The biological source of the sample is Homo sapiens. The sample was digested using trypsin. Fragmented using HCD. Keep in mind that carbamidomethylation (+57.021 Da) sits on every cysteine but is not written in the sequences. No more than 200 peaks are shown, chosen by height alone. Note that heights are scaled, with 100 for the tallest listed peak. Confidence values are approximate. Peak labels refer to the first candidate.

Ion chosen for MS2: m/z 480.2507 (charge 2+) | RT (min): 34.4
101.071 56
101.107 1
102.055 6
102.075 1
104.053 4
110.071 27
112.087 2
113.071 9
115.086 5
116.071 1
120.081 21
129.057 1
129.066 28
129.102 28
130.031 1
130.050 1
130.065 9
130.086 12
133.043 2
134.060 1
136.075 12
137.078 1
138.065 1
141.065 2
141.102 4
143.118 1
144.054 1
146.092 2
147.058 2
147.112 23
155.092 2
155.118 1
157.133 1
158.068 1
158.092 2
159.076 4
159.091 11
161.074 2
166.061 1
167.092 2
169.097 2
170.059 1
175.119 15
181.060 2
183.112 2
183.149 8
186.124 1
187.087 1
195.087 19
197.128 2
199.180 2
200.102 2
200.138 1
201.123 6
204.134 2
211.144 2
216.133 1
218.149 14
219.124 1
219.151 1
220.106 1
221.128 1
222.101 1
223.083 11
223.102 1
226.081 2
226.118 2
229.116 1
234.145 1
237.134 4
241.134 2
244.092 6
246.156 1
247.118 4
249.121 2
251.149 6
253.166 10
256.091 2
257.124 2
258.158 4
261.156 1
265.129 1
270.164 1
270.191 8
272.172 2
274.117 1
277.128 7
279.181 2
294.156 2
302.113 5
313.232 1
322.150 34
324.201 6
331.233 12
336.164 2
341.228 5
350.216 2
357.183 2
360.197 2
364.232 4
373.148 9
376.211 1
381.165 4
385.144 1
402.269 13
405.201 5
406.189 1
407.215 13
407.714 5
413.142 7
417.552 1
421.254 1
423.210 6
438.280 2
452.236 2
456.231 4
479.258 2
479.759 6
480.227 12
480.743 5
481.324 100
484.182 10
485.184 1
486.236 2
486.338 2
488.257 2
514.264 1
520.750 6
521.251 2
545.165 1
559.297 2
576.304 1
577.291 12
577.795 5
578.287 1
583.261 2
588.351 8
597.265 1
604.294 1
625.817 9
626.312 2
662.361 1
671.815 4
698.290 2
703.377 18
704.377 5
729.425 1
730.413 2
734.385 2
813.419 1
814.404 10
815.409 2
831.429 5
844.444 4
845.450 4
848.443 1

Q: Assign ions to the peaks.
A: a2 101.071, K immonium 101.107, a2 13C 102.075, b2 129.066, y1-H2O 129.102, y1-NH3 130.086, y1 147.112, W immonium 159.091, y2-H2O 200.138, y2-NH3 201.123, y2 218.149, y2 13C 219.151, b3 257.124, y3 331.233, internal DWA 373.148, y4 402.269, y7-H2O++ 407.215, y7-H2O++ 13C 407.714, internal DWAL 486.236, y5 588.351, y6 703.377, y6 13C 704.377, y7-H2O 813.419, y7-NH3 814.404, y7-NH3 13C 815.409, y7 831.429

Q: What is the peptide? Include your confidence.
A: GAQDWALAK
ID confidence: 99%

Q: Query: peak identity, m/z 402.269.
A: m/z 402.269 is y4: the last 4 residues (ALAK), charge 1+.

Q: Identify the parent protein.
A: Coiled-coil domain-containing protein 183 (CCDC183, Q5T5S1), residues 55 to 63.